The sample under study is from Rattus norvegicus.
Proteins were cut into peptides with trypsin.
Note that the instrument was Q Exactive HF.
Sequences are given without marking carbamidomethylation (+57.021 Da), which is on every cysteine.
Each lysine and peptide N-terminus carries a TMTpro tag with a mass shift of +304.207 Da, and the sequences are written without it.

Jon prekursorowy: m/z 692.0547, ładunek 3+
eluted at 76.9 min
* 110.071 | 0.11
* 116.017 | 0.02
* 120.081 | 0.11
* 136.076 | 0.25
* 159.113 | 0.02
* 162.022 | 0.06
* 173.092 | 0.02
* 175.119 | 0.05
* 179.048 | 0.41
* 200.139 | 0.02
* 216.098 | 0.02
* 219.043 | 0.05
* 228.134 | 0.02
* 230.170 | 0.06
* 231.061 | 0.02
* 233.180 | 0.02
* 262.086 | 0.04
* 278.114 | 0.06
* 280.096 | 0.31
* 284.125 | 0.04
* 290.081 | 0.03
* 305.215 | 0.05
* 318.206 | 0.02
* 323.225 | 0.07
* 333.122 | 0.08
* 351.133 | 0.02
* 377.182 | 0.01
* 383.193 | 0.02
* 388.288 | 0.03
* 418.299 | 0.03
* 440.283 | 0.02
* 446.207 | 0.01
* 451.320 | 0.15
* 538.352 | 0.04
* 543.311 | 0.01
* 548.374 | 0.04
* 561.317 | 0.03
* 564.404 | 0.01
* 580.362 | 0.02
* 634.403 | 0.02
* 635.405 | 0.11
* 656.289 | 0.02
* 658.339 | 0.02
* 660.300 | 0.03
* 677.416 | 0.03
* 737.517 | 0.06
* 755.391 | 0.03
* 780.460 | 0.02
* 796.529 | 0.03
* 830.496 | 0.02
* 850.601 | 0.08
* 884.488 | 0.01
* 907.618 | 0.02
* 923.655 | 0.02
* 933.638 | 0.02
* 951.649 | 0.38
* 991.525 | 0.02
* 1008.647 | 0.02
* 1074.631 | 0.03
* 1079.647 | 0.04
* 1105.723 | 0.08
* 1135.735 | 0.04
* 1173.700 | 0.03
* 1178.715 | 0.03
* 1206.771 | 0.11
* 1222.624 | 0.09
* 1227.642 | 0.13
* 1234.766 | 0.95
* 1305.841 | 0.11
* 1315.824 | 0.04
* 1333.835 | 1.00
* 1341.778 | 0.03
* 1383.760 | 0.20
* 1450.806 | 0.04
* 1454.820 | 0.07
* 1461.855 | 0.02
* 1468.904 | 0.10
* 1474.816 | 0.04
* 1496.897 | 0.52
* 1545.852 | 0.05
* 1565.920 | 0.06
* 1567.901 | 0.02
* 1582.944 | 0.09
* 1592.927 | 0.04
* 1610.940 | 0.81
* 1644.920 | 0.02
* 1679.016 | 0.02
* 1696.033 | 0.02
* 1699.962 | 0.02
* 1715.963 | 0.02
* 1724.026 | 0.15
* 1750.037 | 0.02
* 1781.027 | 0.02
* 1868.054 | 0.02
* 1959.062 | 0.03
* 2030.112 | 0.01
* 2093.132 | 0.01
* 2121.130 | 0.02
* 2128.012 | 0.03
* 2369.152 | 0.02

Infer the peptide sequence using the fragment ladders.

For precursor m/z 692.0547 and charge 3+: neutral mass 2073.142 Da.

y series | from C-terminus | start H2O + H+ (19.018):
y1 179.048: +160.030 = C(+57.02)
y2 280.096: +101.048 = T
y3 351.133: +71.037 = A
Between the last y ion and the whole peptide (MH+): 1723.02 = a gap, left open

b ladder, read from the N-terminal end, beginning with a proton (1.007):
b1 737.517: +736.510 = K(+304.21) with the terminal +304.21
b2 850.601: +113.084 = L/I
b3 951.649: +101.048 = T
b5 1105.723: +154.074 = a gap consistent with G + P
b6 1234.766: +129.043 = E
b7 1333.835: +99.069 = V
b8 1496.897: +163.062 = Y
b9 1610.940: +114.043 = N
b10 1724.026: +113.086 = L/I
End of the b ladder to MH+ - H2O: 332.11 = a gap, left open

Combined: KLT(154.074 Da)EVYNLATC. These steps give only the mass of each gap. Read L as L or I.

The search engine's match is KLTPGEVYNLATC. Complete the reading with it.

The gap of 154.074 is PG, calculated 154.074.
Whole peptide: calculated 2073.143 Da, measured 2073.142.

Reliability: 99%
Peaks accounted for: y1 = 179.05, y2 = 280.10, y3 = 351.13, b1 = 737.52, b2 = 850.60, b3 = 951.65, b5 = 1105.72, b6 = 1234.77, b7 = 1333.84, b8 = 1496.90, b9 = 1610.94, b10 = 1724.03, y2-H2O = 262.09, y3-H2O = 333.12, y4-H2O = 446.21, b3-H2O = 933.64, b7-H2O = 1315.82, b9-H2O = 1592.93, a3 = 923.66, a6 = 1206.77, a7 = 1305.84, a8 = 1468.90, a9 = 1582.94, a10 = 1696.03, internal AT = 173.09, internal NL-CO = 200.14, internal NL = 228.13, internal YN = 278.11, internal PGE = 284.13, internal VYN = 377.18, internal PGEV = 383.19, internal PGEVYN = 660.30, Imm-Y = 136.08, tag ion = 305.22